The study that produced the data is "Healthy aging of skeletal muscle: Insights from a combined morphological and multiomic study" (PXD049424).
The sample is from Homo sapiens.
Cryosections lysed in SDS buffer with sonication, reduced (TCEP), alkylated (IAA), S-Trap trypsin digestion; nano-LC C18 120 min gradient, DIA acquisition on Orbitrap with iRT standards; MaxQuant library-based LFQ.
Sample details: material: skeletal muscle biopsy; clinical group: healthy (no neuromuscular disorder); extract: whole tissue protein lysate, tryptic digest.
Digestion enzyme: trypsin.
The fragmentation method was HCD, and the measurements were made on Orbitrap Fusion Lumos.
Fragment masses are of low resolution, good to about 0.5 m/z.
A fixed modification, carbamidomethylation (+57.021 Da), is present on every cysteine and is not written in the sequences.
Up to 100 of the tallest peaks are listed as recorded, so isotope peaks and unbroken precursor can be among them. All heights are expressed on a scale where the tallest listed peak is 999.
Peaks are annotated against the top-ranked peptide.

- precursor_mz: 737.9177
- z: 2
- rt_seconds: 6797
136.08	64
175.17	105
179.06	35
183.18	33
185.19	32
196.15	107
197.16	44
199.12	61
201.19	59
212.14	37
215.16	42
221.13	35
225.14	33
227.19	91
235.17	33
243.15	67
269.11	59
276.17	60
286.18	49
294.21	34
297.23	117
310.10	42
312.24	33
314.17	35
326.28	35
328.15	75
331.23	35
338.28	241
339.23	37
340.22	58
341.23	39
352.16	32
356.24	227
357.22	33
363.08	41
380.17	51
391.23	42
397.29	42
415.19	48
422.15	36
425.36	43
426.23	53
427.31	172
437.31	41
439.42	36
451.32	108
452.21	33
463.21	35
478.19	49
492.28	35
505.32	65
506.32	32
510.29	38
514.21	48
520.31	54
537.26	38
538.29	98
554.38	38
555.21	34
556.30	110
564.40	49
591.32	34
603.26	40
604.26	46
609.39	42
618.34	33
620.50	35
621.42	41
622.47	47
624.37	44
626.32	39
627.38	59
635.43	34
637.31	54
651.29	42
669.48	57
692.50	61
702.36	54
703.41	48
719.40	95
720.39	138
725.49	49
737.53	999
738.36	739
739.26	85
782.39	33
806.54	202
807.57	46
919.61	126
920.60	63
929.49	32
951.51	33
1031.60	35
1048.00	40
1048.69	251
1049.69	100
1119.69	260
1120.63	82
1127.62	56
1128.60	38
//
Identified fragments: 175.17 -> y1 +R | 338.28 -> y2 +Y | 451.32 -> y3 +L | 564.40 -> y4 +I | 692.50 -> y5 +Q | 806.54 -> y6 +N | 919.61 -> y7 +L | 1048.69 -> y8 +E | 1119.69 -> y9 +A | 243.15 -> b2 +[Formyl]-LT | 356.24 -> b3 +L | 427.31 -> b4 +A | 556.30 -> b5 +E | 669.48 -> b6 +L | 1031.60 -> y8-NH3 | 225.14 -> b2-H2O | 538.29 -> b5-H2O | 215.16 -> a2 | 136.08 -> immonium Y | 357.22 -> b3 M+1 | 452.21 -> y3 M+1 | 807.57 -> y6 M+1 | 920.60 -> y7 M+1 | 1049.69 -> y8 M+1
What it could be:
* [Formyl]-LTLAELNQILYR (fairly high, 90%)
Modified residues: formylation on the N-terminus
Chemical formula: C67H111N17O20
Precursor error: +1.2 ppm
Backbone bonds with an ion: 10 of 11
Protein's organism: Homo sapiens
Neutral mass: 1473.821 Da
Residues the ladder does not order: L1-T2